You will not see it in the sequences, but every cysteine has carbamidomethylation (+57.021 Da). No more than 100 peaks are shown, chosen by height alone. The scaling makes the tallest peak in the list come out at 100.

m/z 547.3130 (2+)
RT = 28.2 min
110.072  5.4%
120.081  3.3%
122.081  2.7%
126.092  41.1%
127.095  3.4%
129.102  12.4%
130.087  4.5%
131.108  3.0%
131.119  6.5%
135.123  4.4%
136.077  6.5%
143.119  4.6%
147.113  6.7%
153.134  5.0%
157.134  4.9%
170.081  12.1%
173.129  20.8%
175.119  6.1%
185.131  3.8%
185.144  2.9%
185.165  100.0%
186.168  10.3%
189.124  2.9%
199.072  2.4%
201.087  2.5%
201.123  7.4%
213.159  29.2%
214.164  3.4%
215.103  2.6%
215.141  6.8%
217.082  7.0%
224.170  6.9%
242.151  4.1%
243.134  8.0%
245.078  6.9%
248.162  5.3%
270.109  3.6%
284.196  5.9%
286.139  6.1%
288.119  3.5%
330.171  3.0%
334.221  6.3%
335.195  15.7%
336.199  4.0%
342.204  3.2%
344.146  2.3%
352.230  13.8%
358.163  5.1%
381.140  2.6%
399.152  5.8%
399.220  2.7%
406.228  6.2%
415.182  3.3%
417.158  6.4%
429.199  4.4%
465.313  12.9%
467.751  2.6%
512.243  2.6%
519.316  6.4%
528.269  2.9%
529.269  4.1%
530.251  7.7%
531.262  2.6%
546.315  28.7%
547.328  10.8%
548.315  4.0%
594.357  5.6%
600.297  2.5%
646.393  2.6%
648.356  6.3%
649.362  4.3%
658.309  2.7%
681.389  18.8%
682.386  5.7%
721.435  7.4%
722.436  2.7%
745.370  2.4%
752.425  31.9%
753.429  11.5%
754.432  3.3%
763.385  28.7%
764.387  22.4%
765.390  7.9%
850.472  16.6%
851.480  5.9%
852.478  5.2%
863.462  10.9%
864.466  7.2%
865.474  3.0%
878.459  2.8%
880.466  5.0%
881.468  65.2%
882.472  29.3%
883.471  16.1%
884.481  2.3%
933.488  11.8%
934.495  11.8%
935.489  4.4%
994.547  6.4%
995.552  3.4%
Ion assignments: 153.134: y1+ +K(+6.02), 224.170: y2+ +A, 352.230: y3+ +Q, 465.313: y4+ +I, 594.357: y5+ +E, 681.389: y6+ +S, 752.425: y7+ +A, 881.468: y8+ +E, 994.547: y9+ +I, 213.159: b2+ +VI, 342.204: b3+ +E, 135.123: y1-H2O+, 334.221: y3-H2O+, 863.462: y8-H2O+, 185.165: a2+, 199.072: internal SE-H2O, 201.087: internal EA, 215.141: internal IE-CO, 217.082: internal SE, 242.151: internal IQ, 243.134: internal IE, 270.109: internal EAS-H2O, 288.119: internal EAS, 186.168: a2+ iso1, 214.164: b2+ iso1, 753.429: y7+ iso1, 754.432: y7+ iso2, 864.466: y8-H2O+ iso1, 865.474: y8-H2O+ iso2, 882.472: y8+ iso1, 883.471: y8+ iso2, 884.481: y8+ iso3, 995.552: y9+ iso1
Candidate: VIEASEIQAK(+6.02) (0.99)
Molecular formula: C41[13C]6H82N12O17; Error: -0.7 ppm; Bonds covered: 9 of 9; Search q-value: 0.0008; Measured neutral mass: 1092.611 Da

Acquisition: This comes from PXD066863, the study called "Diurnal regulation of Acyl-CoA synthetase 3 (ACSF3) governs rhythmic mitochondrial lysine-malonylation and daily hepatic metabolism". Sample source (organism): Mus musculus. Sample conditions: material: liver; genotype: Acsf3 knockdown (sh-Acsf3); time: 21 hour; extract: anti-malonyl-lysine antibody enrichment; spike-in: heavy SILAC liver reference mix. The sample was digested using trypsin. Spectra from Orbitrap Exploris 480, fragmentation method HCD.